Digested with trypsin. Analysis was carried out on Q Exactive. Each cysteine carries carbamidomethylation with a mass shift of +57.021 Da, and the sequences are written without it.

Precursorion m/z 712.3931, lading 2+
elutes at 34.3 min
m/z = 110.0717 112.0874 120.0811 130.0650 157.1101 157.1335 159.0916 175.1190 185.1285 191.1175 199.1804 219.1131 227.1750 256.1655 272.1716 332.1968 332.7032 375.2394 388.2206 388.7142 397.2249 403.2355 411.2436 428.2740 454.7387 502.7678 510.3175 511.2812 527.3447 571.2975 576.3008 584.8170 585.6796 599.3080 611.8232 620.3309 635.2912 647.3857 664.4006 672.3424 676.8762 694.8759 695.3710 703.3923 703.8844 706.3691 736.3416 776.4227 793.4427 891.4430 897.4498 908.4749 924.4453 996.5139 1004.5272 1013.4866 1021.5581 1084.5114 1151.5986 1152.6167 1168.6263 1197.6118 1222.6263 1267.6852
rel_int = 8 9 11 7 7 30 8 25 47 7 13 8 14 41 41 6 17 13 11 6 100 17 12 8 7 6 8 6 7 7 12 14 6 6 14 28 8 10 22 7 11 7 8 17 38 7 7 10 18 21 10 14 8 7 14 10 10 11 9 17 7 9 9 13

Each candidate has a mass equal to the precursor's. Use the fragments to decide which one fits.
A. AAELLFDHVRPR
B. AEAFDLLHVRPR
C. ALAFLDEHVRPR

C, sequence ALAFLDEHVRPR. Match counts for b and y ions: 9 for A, 9 for B and 21 for C.

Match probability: 99%
Interpreted peaks: 397.2249 -> y6++; 185.1285 -> b2; 256.1655 -> b3; 272.1716 -> y2; 703.8844 -> parent-NH3++; 157.1335 -> a2; 620.3309 -> y10++; 175.1190 -> y1; 664.4006 -> y5; 891.4430 -> y7-NH3; 793.4427 -> y6; 403.2355 -> b4; 703.3923 -> parent-H2O++; 1152.6167 -> b10; 584.8170 -> y9++; 1004.5272 -> y8-NH3; 611.8232 -> y10-NH3++; 908.4749 -> y7; 375.2394 -> a4; 576.3008 -> y9-NH3++; 411.2436 -> y3-NH3; 388.2206 -> y6-H2O++; 676.8762 -> y11++; 120.0811 -> immonium F; 776.4227 -> y6-NH3; 897.4498 -> b8; 1021.5581 -> y8; 1222.6263 -> y10-NH3; 1151.5986 -> y9-NH3; 112.0874 -> immonium R-NH3; 219.1131 -> int AF; 428.2740 -> y3; 110.0717 -> immonium H; 510.3175 -> y4-NH3; 527.3447 -> y4; 157.1101 -> y1-H2O; 454.7387 -> y7++; 1168.6263 -> y9; 191.1175 -> int AF-CO; 996.5139 -> b9; 388.7142 -> y6-NH3++; 332.1968 -> int LAF; 502.7678 -> y8-NH3++; 511.2812 -> y8++